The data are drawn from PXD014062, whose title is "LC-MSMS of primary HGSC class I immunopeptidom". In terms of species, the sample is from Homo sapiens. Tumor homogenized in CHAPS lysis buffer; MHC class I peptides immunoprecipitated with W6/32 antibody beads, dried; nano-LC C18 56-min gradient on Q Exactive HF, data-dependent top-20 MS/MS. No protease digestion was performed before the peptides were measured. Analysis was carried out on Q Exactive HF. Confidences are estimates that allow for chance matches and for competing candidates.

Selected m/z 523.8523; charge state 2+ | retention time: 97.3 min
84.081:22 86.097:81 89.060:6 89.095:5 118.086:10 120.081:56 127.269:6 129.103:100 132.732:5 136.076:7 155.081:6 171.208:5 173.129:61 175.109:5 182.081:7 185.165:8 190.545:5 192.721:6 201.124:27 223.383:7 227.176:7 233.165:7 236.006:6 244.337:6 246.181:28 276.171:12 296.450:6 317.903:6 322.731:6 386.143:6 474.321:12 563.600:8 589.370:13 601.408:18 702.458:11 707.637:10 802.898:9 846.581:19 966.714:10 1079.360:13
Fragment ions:
K-NH3 immonium 84.081
L/I immonium 86.097
y1 118.086
F immonium 120.081
a2 173.129
b2 201.124
int(LI) 227.176
y2 246.181
int(FK) 276.171
b5 589.370
b6 702.458
y7 846.581
Best hit: SLFKLIVKV (confidence 99%)
PTMs: none
Molecular formula: C52H91N11O11
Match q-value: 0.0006
Residues the ladder does not order: S1-L2, F3-L5